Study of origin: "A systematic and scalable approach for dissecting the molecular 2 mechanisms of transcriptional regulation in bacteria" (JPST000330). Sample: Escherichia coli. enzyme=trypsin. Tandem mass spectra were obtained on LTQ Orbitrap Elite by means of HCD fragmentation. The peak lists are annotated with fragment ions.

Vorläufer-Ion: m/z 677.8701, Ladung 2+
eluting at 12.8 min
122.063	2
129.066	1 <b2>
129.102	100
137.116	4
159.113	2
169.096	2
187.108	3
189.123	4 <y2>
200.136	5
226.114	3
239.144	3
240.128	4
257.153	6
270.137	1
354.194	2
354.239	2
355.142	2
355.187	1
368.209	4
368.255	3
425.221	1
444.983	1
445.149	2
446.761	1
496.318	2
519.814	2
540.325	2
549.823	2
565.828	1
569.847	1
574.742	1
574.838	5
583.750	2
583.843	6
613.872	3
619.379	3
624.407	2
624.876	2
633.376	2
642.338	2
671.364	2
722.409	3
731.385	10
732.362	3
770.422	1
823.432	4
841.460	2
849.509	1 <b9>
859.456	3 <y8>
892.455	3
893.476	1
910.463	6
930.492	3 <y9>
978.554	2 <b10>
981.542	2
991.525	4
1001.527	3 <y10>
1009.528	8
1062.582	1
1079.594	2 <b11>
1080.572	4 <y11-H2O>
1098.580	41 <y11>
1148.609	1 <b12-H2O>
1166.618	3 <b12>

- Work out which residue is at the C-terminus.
  Alanine, written A.

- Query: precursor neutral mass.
  Taking the proton mass 1.00728 off the m/z and then multiplying by 2 gives 1353.726 Da.

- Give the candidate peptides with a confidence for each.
    GAKPAAKPQETSVA, 99%

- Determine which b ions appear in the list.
  b2, b9, b10, b11 and b12.

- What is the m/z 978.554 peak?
  The signal at m/z 978.554 corresponds to b10, namely the first 10 residues (GAKPAAKPQE), charge 1+.

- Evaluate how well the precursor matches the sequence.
  Calculated m/z: 677.8699; error: +0.3 ppm.